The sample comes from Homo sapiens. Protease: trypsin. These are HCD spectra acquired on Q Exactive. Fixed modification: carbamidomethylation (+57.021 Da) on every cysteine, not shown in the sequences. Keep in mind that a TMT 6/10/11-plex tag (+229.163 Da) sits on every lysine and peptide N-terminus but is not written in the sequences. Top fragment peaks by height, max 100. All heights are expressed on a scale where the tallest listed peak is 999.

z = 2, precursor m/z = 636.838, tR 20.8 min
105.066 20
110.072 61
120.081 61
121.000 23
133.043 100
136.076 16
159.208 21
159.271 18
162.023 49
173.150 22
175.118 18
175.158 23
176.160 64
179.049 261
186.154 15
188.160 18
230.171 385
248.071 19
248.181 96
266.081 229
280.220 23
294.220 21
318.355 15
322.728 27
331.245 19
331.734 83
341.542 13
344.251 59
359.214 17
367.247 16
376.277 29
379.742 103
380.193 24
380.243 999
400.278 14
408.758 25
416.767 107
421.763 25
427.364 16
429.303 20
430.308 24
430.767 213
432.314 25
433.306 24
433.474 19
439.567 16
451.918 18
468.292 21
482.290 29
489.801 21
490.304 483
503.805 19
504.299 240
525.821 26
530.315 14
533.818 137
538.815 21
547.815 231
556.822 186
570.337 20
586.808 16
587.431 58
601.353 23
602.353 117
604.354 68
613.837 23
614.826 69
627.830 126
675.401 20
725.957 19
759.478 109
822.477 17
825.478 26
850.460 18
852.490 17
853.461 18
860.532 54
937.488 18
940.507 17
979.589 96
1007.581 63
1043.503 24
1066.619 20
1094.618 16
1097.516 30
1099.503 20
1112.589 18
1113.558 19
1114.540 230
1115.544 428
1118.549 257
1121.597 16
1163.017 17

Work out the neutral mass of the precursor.
1271.661 Da, the result of (m/z minus 1.00728) times 2.

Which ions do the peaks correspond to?
whole tag: 230.171
y(1): 179.049
b(5)²⁺: 504.299
b(6)²⁺: 547.815
y(2): 266.081
b(4)²⁺: 430.767
prec-H2O²⁺: 627.830
b(3): 759.478
imm C(cam): 133.043
b(5): 1007.581
imm F: 120.081
b(1): 587.431
b(4): 860.532
b(4)-H2O²⁺: 421.763
b(6)-H2O²⁺: 538.815
y(2)-H2O: 248.071
b(6): 1094.618

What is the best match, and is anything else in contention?
KGDTFSC - very likely, 90%

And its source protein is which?
Immunoglobulin heavy constant alpha 1 (IGHA1, P01876), residues 307 to 313.